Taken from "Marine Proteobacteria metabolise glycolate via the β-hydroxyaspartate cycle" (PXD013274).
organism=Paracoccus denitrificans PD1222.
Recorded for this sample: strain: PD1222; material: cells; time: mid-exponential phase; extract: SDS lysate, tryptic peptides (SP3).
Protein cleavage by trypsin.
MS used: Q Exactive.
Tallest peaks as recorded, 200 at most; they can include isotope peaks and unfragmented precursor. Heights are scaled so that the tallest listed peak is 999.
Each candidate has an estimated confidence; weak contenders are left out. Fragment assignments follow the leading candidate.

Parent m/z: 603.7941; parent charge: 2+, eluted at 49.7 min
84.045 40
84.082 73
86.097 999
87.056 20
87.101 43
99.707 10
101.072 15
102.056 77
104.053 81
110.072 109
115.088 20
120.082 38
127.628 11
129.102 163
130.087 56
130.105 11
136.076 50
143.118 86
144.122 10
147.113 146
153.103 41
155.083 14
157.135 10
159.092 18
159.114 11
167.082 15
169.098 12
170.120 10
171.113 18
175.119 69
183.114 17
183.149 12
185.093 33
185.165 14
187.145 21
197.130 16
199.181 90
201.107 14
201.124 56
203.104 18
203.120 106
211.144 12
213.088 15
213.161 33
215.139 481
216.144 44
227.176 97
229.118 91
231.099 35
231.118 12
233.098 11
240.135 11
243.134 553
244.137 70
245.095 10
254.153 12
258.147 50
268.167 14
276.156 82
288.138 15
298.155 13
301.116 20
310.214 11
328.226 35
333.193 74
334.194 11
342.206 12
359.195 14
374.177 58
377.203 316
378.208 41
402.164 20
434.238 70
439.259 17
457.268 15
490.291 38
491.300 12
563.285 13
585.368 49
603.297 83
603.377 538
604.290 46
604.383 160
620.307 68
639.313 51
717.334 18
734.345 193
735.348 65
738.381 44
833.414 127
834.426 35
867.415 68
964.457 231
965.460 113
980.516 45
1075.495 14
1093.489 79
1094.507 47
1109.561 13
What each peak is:
| m/z | ion |
|---|---|
| 147.113 | y1 +K |
| 333.193 | y2 +W |
| 434.238 | y3 +T |
| 563.285 | y4 +E |
| 620.307 | y5 +G |
| 734.345 | y6 +N |
| 833.414 | y7 +V |
| 964.457 | y8 +M |
| 1093.489 | y9 +E |
| 243.134 | b2 +IE |
| 374.177 | b3 +M |
| 129.102 | y1-H2O |
| 130.087 | y1-NH3 |
| 717.334 | y6-NH3 |
| 1075.495 | y9-H2O |
| 215.139 | a2 |
| 203.104 | internal ET-CO |
| 203.120 | internal MV-CO |
| 213.088 | internal ET-H2O |
| 231.099 | internal ET |
| 231.118 | internal MV |
| 301.116 | internal NGE |
| 402.164 | internal NGET |
| 84.045 | Imm-E-H2O |
| 84.082 | Imm-K-NH3 |
| 86.097 | Imm-L/I |
| 87.056 | Imm-N |
| 102.056 | Imm-E |
| 104.053 | Imm-M |
| 159.092 | Imm-W |
| 87.101 | Imm-L/I M+1 |
| 130.105 | y1-H2O M+1 |
| 216.144 | a2 M+1 |
| 244.137 | b2 M+1 |
| 334.194 | y2 M+1 |
| 735.348 | y6 M+1 |
| 965.460 | y8 M+1 |
Assignment: IEMVNGETWK, probability 99%
Cleavages seen: 9 of 9; From protein: Trigger factor (tig, A1B0F4); Residues whose order the peaks leave open: none